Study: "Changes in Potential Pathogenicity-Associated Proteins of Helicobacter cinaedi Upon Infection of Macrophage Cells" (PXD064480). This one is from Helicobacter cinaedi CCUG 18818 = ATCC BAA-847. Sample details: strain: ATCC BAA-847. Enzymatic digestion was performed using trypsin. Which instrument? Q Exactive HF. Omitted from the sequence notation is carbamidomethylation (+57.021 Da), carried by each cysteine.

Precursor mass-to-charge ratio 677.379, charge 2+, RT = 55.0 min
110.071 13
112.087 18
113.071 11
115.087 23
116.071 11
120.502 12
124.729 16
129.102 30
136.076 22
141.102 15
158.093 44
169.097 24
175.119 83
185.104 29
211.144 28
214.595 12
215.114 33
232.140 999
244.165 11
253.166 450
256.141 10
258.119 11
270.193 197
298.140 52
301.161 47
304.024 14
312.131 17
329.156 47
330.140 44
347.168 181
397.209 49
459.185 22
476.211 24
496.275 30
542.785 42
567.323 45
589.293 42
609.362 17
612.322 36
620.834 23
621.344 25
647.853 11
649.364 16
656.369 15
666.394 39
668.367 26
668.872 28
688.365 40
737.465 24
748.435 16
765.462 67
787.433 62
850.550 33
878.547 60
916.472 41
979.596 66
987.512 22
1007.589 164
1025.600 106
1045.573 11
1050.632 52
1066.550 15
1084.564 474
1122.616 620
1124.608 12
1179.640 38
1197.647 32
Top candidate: LRPAEVVIEN[+0.9840]GR
Certainty: 0.99
Elemental formula: C58H100N18O19; Backbone bonds with an ion: 11 of 11; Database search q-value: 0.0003; Organism: Helicobacter cinaedi; Neutral mass: 1352.743 Da
Fragment assignments: 175.119 y1 | 232.140 y2 | 347.168 y3 | 476.211 y4 | 589.293 y5 | 688.365 y6 | 787.433 y7 | 916.472 y8 | 987.512 y9 | 1084.564 y10 | 542.785 y10^2 | 620.834 y11^2 | 270.193 b2 | 567.323 b5 | 666.394 b6 | 765.462 b7 | 878.547 b8 | 1007.589 b9 | 1122.616 b10 | 1179.640 b11 | 158.093 y1-17 | 215.114 y2-17 | 329.156 y3-18 | 330.140 y3-17 | 459.185 y4-17 | 1066.550 y10-18 | 612.322 y11-17^2 | 253.166 b2-17 | 649.364 b6-17 | 748.435 b7-17 | 737.465 a7 | 850.550 a8 | 979.596 a9 | 668.367 precursor-18^2 | 141.102 internal-PA-28 | 169.097 internal-PA | 298.140 internal-PAE | 397.209 internal-PAEV | 496.275 internal-PAEVV | 609.362 internal-PAEVVI | 112.087 R-17 immonium | 668.872 precursor-18^2+i